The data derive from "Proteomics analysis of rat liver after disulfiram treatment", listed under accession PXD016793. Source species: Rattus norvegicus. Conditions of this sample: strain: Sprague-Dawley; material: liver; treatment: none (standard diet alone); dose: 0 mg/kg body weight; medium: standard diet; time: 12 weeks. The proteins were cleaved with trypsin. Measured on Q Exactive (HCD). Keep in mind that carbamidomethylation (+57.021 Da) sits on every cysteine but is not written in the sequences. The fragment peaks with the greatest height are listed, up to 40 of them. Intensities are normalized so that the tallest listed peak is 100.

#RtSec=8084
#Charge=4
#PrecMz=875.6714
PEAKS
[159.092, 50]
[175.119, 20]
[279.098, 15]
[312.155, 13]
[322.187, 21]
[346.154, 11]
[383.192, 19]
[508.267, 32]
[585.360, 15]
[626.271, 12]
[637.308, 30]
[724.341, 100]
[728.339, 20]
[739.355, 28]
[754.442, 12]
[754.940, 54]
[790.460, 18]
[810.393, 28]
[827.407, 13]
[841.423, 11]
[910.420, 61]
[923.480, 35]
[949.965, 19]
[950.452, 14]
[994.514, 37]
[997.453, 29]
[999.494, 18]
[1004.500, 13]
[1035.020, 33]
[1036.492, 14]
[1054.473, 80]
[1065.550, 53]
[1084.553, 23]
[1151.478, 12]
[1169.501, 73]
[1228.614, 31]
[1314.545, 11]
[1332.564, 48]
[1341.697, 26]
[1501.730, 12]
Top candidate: GVTACHIALAAYLCGKPDVAVYDGSWSEWFR (almost certain, 99%)
Modified residues: only the fixed ones
Chemical formula: C159H231N41O45S2
Calculated mass: 3498.6489 Da
Precursor mass error: +2.2 ppm
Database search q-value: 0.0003
Neutral mass: 3498.656 Da
Residues whose order the peaks leave open: G1-H6, G15-D18
Marked peaks: {"immonium W": 159.092, "y1": 175.119, "internal-YD": 279.098, "internal-PDV": 312.155, "y2": 322.187, "internal-CGK": 346.154, "internal-PDVA": 383.192, "y3": 508.267, "b6": 626.271, "y4": 637.308, "y5": 724.341, "b7": 739.355, "b8": 810.393, "y6": 910.420, "b9": 923.480, "b18^2": 949.965, "b10": 994.514, "y7": 997.453, "b19^2": 999.494, "b20^2": 1035.020, "y8": 1054.473, "b11": 1065.550, "b21^2": 1084.553, "y9": 1169.501, "b12": 1228.614, "y10-H2O": 1314.545, "y10": 1332.564, "b13": 1341.697, "b14": 1501.730}